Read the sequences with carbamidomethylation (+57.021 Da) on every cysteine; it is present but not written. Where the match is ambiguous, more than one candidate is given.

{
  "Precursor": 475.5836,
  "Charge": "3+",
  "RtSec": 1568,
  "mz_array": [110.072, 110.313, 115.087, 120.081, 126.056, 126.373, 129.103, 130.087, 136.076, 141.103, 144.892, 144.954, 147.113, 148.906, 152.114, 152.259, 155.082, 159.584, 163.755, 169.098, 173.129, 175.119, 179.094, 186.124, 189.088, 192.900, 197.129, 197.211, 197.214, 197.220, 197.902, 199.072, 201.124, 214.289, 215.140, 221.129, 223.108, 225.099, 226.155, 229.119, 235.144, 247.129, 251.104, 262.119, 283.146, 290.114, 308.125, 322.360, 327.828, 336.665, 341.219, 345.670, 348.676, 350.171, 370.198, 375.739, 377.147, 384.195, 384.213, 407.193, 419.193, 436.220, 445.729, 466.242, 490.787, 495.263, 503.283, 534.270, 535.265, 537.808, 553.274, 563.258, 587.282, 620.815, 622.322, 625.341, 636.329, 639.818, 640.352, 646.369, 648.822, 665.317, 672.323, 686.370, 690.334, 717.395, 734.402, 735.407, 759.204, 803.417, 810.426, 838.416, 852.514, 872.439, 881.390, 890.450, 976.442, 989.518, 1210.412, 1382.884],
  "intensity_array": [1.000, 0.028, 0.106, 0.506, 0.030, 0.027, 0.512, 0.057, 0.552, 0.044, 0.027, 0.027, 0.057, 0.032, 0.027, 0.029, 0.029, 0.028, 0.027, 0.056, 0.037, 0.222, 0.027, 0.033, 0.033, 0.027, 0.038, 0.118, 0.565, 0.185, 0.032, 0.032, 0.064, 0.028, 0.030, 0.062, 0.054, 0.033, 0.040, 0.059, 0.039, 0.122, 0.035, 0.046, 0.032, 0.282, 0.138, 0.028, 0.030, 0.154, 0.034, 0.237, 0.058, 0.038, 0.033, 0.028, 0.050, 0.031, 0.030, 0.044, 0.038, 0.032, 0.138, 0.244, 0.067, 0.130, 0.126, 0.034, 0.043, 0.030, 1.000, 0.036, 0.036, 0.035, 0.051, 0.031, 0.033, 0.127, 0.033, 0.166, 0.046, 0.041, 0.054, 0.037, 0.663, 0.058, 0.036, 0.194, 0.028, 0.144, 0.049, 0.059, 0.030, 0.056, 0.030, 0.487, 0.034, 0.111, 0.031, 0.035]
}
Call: KGSYVSIHSSGFR
Confidence: 0.99
Error: +5.7 ppm; Matched intensity: 64%; Neutral mass: 1423.729 Da; Order not shown by the fragments: S3-Y4, S10-F12
Annotated peaks: 110.072 imm(H); 120.081 imm(F); 136.076 imm(Y); 169.098 b2-17; 173.129 int(SI-28); 175.119 y1; 186.124 b2; 201.124 int(SI); 223.108 int(SY-28); 225.099 int(HS); 251.104 int(SY); 290.114 int(GSY-18); 308.125 int(GSY); 336.665 y6-18(2+); 345.670 y6(2+); 350.171 int(SYV); 407.193 int(GSYV); 419.193 b4-17; 436.220 b4; 445.729 y8(2+); 466.242 y4; 495.263 y9(2+); 535.265 y5-18; 553.274 y5; 622.322 b6; 639.818 y12-18(2+); 648.822 y12(2+); 672.323 y6-18; 690.334 y6; 717.395 b7-18; 735.407 b7; 803.417 y7; 872.439 y8-18; 890.450 y8; 989.518 y9

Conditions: Organism of origin: Homo sapiens. The sample: strain: HEK293; material: cells; fraction: 14. Ion dissociation was performed by HCD.